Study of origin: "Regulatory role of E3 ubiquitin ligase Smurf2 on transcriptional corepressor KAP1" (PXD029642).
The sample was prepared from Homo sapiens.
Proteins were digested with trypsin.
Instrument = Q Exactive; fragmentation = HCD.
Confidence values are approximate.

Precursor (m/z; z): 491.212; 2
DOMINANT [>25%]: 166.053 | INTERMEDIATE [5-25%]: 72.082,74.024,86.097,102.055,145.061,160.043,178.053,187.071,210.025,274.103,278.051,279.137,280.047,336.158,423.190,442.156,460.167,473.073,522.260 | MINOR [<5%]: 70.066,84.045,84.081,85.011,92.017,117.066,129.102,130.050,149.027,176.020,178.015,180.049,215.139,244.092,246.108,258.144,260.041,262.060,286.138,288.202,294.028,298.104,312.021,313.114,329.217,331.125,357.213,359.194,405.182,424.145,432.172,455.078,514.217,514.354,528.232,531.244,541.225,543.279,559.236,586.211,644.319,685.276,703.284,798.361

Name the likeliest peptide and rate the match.
SGEGEVSGLM[Oxidation]
Posterior probability: 99%
Not ruled out: none in contention

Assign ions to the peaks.
imm V 72.082, imm E-H2O 84.045, imm L/I 86.097, imm E 102.055, a2 117.066, b2 145.061, y1 166.053, int GE 187.071, y2-CH4SO 215.139, int GEG 244.092, a3 246.108, int SGL 258.144, b3 274.103, y2 279.137, int GEV 286.138, b4-H2O 313.114, b4 331.125, y3 336.158, int VSGL 357.213, y4-CH4SO 359.194, y4-H2O 405.182, y4 423.190, a5 432.172, b5-H2O 442.156, b5 460.167, y5 522.260, a6 531.244, b6-H2O 541.225, b6 559.236, b8-H2O 685.276, b8 703.284, b9-H2O 798.361

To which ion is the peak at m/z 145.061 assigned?
Peak at m/z 145.061, assigned b2: the first 2 residues (SG), charge 1+.

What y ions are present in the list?
y1, y2, y3, y4 and y5.

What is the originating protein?
Transcription intermediary factor 1-beta (TRIM28, Q13263), residues 473 to 482.

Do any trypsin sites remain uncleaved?
No site was missed.